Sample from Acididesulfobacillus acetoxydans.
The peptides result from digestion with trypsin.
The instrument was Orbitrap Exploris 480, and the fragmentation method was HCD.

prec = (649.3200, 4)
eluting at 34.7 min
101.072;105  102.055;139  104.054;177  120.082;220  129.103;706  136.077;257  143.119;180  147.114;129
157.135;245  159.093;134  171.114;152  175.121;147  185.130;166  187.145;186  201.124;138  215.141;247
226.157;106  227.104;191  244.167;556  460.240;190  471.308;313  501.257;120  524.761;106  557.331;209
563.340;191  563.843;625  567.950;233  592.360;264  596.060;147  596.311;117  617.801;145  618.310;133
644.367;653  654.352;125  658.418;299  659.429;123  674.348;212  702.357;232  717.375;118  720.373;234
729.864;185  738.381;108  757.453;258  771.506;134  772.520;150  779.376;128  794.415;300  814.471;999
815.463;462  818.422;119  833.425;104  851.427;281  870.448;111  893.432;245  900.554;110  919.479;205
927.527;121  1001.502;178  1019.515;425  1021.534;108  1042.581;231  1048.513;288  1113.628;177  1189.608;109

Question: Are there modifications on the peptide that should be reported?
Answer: The answer is no.

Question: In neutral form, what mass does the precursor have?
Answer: Subtract 1.00728 from the m/z and multiply the result by 4: 2593.251 Da.

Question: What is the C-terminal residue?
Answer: The residue is arginine (R).

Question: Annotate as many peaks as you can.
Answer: 471.308: y4; 1048.513: y9; 851.427: y14 2+; 136.077: imm. Y; 893.432: b8; 567.950: y14 3+; 674.348: y11 2+; 919.479: y8; 460.240: y8 2+; 729.864: y12-NH3 2+; 104.054: imm. M; 175.121: y1; 617.801: y10 2+; 102.055: imm. E; 159.093: imm. W; 779.376: b7; 818.422: y7; 717.375: y6; 738.381: y12 2+; 524.761: y9 2+; 101.072: imm. Q

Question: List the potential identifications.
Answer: YKGLGEMNPEQLWETTMDPAKR
ID confidence: firm, 99%
Probable second peptide in the scan: ELKTM(ox)TLADLGLSALEPK/3 at m/z 649.36, with 147.114: y1; 244.167: y2; 557.331: y5; 644.367: y6; 757.453: y7; 814.471: y8; 1019.515: b9; 1042.581: y10; 1113.628: y11